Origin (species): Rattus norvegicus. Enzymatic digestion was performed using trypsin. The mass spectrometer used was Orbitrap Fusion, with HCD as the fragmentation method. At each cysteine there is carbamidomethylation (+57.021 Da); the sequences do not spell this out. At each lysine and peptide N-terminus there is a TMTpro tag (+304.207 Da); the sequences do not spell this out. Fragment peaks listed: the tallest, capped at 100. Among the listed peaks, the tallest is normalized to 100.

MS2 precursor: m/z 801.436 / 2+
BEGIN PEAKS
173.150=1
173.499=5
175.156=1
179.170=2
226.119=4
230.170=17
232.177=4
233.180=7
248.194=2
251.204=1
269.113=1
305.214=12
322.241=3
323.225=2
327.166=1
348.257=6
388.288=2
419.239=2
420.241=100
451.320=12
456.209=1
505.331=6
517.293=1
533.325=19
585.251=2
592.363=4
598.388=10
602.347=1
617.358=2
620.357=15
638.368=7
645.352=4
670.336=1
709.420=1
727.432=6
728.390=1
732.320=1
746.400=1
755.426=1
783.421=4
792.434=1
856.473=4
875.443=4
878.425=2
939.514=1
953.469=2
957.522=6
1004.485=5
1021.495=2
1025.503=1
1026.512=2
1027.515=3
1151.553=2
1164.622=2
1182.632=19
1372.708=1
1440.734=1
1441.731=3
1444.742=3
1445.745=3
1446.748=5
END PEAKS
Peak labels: {"y1+": 451.320, "y2+": 598.388, "y3+": 727.432, "y4+": 856.473, "y5+": 957.522, "y7+": 1182.632, "b1+": 420.241, "b2+": 517.293, "b3+": 645.352, "b4+": 746.400, "b5+": 875.443, "b6+": 1004.485, "b7+": 1151.553, "y3-H2O+": 709.420, "y5-H2O+": 939.514, "y7-H2O+": 1164.622, "b4-H2O+": 728.390, "a3+": 617.358, "prec-H2O++": 792.434, "int PQ": 226.119, "int PQT": 327.166, "int PQTE": 456.209, "int PQTEE": 585.251, "int PQTEEF": 732.320, "tag ion": 305.214}
Top candidate: DPQTEEFK (0.99)
PTMs: only the fixed ones | Formula: C59[13C]14H114N12[15N]4O23 | Calculated mass: 1600.8594 Da | Share of listed intensity explained: 59% | Backbone bonds with an ion: 7 of 7 | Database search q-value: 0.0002 | Source protein: 17S U2 SnRNP complex component HTATSF1 (Htatsf1, A6KSQ2) | Location: 162-169 | Measured neutral mass: 1600.857 Da | Residues the ladder does not order: none